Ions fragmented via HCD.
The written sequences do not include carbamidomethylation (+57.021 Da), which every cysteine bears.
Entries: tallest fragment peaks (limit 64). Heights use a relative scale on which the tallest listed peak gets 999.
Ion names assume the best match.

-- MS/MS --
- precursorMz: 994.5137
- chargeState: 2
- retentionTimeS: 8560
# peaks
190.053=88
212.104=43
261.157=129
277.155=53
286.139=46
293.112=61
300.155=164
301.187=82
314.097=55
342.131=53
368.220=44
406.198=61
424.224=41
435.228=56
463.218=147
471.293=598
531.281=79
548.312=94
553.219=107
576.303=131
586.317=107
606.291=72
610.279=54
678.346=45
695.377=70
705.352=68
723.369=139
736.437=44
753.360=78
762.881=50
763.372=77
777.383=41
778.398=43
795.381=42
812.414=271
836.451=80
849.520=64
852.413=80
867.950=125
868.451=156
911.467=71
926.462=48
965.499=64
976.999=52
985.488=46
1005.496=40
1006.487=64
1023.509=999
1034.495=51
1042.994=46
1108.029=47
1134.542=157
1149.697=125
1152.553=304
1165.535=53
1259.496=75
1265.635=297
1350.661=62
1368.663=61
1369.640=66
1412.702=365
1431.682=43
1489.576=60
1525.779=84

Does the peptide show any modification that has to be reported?
Yes. Modification(s): deamidation on Q3.

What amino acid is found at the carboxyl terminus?
That is lysine (K).

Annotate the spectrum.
{"261.157": "y2", "471.293": "y4", "586.317": "y5", "812.414": "y7", "926.462": "y8", "1023.509": "y9", "1152.553": "y10", "1265.635": "y11", "1412.702": "y12", "1525.779": "y13", "300.155": "b3", "463.218": "b4", "576.303": "b5", "723.369": "b6", "836.451": "b7", "965.499": "b8", "795.381": "y7-NH3", "1005.496": "y9-H2O", "1006.487": "y9-NH3", "1134.542": "y10-H2O", "705.352": "b6-H2O", "695.377": "a6", "985.488": "parent-H2O^2", "212.104": "int PN", "277.155": "int YL", "293.112": "int Q(deam)Y", "342.131": "int PED", "406.198": "int LQ(deam)Y", "424.224": "int YLF"}

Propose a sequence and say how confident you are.
#1 GLQ(deam)YLFLEPNPEDPLNK	high

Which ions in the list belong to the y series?
y2, y4, y5, y7, y8, y9, y10, y11, y12 and y13.